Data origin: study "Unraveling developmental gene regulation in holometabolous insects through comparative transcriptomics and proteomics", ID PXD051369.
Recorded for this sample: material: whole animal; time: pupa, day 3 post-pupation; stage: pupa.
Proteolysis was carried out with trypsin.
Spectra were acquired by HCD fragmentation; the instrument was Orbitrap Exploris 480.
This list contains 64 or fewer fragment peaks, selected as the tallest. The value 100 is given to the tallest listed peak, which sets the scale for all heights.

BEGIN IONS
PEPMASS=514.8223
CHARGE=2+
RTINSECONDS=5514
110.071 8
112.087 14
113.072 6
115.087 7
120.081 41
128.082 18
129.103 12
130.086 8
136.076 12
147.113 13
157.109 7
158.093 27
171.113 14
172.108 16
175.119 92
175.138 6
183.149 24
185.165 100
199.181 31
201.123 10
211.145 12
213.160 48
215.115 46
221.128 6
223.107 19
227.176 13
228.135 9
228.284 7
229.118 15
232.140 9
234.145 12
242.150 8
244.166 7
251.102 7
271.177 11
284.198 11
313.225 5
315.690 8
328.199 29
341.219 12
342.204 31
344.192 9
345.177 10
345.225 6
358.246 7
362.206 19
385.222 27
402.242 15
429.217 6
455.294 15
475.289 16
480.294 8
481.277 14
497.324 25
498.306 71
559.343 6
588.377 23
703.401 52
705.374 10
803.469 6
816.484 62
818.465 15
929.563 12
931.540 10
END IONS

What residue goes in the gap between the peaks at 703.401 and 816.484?
Taking the difference yields 113.083, in agreement with leucine or isoleucine (L/I), residue mass 113.084.

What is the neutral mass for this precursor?
It is 1027.630 Da, since (m/z − 1.00728) × 2 gives that value.

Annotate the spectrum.
147.11 is y1 +K | 234.15 is y2 +S | 362.21 is y3 +Q | 475.29 is y4 +L | 588.38 is y5 +L | 703.40 is y6 +D | 816.48 is y7 +I | 929.56 is y8 +L | 213.16 is b2 +VL | 129.10 is y1-H2O | 130.09 is y1-NH3 | 344.19 is y3-H2O | 345.18 is y3-NH3 | 185.17 is a2 | 342.20 is internal-LID

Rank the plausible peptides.
VLIDLLQSK
P(correct): 0.99

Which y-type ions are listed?
y1, y2, y3, y4, y5, y6, y7 and y8.

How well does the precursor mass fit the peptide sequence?
Theoretical m/z = 514.8211, thus error = +2.2 ppm.